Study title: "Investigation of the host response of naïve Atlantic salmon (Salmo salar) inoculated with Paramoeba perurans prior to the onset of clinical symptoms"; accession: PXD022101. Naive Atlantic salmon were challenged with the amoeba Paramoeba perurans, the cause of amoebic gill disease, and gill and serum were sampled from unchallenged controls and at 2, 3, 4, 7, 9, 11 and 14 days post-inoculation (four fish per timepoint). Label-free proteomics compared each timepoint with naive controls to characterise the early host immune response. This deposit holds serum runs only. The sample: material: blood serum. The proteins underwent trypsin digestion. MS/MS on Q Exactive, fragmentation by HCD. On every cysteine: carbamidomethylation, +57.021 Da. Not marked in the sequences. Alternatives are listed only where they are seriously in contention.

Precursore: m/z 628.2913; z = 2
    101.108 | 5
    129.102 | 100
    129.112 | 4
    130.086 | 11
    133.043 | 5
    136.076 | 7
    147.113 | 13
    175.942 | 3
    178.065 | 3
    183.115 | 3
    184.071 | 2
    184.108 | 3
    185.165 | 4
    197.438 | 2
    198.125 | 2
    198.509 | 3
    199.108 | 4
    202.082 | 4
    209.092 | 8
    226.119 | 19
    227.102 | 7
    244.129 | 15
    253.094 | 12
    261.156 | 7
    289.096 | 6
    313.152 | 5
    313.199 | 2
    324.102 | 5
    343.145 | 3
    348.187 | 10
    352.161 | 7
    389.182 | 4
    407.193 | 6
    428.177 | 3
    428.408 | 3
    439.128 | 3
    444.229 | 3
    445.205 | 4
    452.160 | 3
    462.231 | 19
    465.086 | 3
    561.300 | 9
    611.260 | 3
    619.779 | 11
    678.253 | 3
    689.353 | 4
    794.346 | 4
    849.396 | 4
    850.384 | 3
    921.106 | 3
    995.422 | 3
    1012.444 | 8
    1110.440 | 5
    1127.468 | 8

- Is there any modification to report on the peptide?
  Nope.

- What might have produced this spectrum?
  KDYCQVNSNK [99%]

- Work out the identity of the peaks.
  a1 (101.11); y1-18 (129.10); y1-17 (130.09); immonium C(cam) (133.04); immonium Y (136.08); y1 (147.11); NS-18 internal (184.07); NS internal (202.08); b2-18 (226.12); b2-17 (227.10); b2 (244.13); y2 (261.16); CQ internal (289.10); YC internal (324.10); y3 (348.19); b3-18 (389.18); b3 (407.19); DYC internal (439.13); y4-17 (445.21); YCQ internal (452.16); y4 (462.23); y5 (561.30); p-17^2 (619.78); b5-17 (678.25); y6 (689.35); b6 (794.35); y7 (849.40); b8 (995.42); y8 (1012.44); y9-17 (1110.44); y9 (1127.47)

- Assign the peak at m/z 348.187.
  m/z 348.187 is y3: the last 3 residues (SNK), charge 1+.

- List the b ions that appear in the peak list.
  b2, b3, b6 and b8.

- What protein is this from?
  Protein AMBP (LOC100136563, A0A1S3LTN7), residues 321 to 330 (other genes whose proteins hold it: 1).

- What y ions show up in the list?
  y1, y2, y3, y4, y5, y6, y7, y8 and y9.